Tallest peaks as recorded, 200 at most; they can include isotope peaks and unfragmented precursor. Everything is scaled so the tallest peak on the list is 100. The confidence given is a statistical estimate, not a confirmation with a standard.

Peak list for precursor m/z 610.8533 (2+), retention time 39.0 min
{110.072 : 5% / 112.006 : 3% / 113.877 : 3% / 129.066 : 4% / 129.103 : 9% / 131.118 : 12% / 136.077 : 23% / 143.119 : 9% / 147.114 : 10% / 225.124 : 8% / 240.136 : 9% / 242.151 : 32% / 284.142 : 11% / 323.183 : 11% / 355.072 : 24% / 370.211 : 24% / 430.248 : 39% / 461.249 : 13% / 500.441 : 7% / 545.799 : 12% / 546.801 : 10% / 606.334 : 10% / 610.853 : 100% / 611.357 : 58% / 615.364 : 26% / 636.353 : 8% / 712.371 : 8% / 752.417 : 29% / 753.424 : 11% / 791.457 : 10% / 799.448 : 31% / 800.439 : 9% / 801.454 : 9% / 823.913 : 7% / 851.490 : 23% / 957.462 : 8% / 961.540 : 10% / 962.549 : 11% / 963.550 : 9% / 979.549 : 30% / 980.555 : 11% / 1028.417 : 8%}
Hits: {"LQQVHGKPWK": "high, 99%"}
Explained intensity: 67% | Organism: Homo sapiens | Measured neutral mass: 1219.692 Da | Order not fixed by the main ion series: L1-Q2, G6-K7, P8-W9
Identified fragments: 610.85 parent++ | 611.36 parent++ 13C | 430.25 y3 | 242.15 b2 | 979.55 y8 | 752.42 y6 | 615.36 y5 | 370.21 b3 | 851.49 y7 | 545.80 y9-NH3++ | 323.18 b6-H2O++ | 753.42 y6 13C | 284.14 internal PW | 980.56 y8 13C | 791.46 b7 | 147.11 y1 | 606.33 b5 | 129.10 y1-H2O | 225.12 b2-NH3 | 110.07 H immonium

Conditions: The sample comes from Homo sapiens. Fragmentation by HCD.